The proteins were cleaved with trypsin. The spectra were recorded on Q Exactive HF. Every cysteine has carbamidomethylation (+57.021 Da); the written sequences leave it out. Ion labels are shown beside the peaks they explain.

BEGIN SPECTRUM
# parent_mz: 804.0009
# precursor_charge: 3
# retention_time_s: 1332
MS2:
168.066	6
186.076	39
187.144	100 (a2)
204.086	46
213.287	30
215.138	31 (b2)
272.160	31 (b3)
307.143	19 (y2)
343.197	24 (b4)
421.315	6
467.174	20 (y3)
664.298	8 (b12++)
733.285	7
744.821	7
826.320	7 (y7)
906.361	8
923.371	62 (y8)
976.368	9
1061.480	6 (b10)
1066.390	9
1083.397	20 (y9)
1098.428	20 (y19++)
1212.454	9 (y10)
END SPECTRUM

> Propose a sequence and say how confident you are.
1) TLGAVKCDESHECPSGNTCCK (prob. 0.99)

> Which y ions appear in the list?
y2, y3, y7, y8, y9, y10 and y19.